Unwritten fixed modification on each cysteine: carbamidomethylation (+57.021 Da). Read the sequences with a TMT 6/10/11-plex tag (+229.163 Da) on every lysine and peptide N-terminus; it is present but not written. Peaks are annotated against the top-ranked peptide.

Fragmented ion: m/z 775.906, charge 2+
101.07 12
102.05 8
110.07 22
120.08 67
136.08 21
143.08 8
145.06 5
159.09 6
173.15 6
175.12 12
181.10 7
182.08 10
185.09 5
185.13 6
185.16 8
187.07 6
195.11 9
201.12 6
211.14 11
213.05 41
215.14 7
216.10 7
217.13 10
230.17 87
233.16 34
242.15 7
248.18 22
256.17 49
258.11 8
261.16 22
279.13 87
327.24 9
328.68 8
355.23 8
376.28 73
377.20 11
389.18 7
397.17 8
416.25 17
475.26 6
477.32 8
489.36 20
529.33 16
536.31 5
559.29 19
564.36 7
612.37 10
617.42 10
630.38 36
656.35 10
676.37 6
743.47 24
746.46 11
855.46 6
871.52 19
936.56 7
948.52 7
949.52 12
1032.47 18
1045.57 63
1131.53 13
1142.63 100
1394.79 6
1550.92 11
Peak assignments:
101.07	immonium Q
102.05	immonium E
136.08	immonium Y
159.09	immonium W
182.08	y1
230.17	whole tag
279.13	y2
389.18	y3-H2O
416.25	b1
529.33	b2
612.37	b3-H2O
630.38	b3
743.47	b4
871.52	b5
Ranked matches:
1. WLTIQSGEQPY: 99%
PTMs: only the fixed ones
Monoisotopic mass: 1549.7979 Da
Share of listed intensity explained: 30%
Cleavages seen: 7 of 10
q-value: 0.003
Taxon: Homo sapiens
Measured neutral mass: 1549.797 Da
Peptide ends: one end was not made by the enzyme

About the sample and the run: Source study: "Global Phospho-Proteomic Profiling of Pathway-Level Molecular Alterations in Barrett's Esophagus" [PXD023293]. The material is from Homo sapiens. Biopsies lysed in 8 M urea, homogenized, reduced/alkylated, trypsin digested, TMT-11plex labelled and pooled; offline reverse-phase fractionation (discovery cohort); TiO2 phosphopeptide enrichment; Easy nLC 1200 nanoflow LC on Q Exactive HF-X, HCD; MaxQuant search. The sample: material: esophageal biopsy; multiplexed: Barrett's esophagus, paired adjacent normal and non-Barrett's control biopsies. The enzyme used for digestion was trypsin. Tandem mass spectra were obtained on Q Exactive HF-X. Where isotope peaks gave a fragment's charge, it was converted to its singly charged m/z.